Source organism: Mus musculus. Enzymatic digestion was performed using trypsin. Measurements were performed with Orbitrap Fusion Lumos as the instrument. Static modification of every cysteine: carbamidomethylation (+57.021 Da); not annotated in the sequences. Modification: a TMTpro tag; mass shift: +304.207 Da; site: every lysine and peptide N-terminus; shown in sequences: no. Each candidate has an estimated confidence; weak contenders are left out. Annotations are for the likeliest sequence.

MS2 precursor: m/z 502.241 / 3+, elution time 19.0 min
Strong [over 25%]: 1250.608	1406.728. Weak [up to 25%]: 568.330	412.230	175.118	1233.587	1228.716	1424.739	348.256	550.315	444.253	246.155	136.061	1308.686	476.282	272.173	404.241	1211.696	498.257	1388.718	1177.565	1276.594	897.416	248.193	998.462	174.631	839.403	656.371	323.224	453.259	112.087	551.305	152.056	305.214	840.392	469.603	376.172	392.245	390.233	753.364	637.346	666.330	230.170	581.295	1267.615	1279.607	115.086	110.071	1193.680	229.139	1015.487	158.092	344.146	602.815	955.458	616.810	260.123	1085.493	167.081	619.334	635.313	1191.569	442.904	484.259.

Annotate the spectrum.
[(568.330, "y5-H3PO4"), (412.230, "y4-H3PO4"), (175.118, "y1"), (550.315, "b3"), (246.155, "y2"), (498.257, "b7²⁺"), (839.403, "b6"), (112.087, "imm(R-NH3)"), (305.214, "cleaved tag"), (392.245, "b1"), (637.346, "b4"), (581.295, "b9-H3PO4²⁺"), (1015.487, "y10-H3PO4"), (158.092, "y1-NH3"), (616.810, "b10-H3PO4²⁺"), (619.334, "b4-H2O")]

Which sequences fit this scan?
1) STGSSDRPS[+79.9663]AR, probability 0.99